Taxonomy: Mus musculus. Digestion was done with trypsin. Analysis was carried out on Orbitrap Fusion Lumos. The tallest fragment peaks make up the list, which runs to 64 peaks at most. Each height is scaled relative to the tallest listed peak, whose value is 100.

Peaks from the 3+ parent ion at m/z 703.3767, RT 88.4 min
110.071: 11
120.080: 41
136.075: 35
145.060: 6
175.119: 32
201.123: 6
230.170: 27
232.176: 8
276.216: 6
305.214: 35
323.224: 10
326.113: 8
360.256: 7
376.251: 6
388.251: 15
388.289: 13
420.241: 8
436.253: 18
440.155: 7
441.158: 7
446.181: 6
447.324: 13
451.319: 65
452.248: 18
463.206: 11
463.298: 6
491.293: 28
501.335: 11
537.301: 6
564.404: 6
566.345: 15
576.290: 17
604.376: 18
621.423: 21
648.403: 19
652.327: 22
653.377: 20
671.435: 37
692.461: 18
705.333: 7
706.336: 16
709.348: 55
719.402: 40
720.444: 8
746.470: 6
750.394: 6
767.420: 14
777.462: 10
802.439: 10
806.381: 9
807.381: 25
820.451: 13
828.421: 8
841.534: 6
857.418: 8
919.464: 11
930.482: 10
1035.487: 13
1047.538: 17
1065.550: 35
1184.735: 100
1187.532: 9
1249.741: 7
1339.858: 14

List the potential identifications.
(+304.21)-WIDTTSGIYNSDK(+304.21)
Probability: 99%

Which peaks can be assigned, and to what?
imm. Y (136.08), whole tag (305.21), y1 (451.32), a1 (463.30), b1 (491.29), y2 (566.35), b2 (604.38), y3 (653.38), b3 (719.40), y4-NH3 (750.39), y4 (767.42), b4-H2O (802.44), b4 (820.45), y5 (930.48), b7-H2O (1047.54), b7 (1065.55)

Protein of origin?
LIM domain only 7 (Lmo7, A0AAQ4VMW3), residues 1128 to 1140.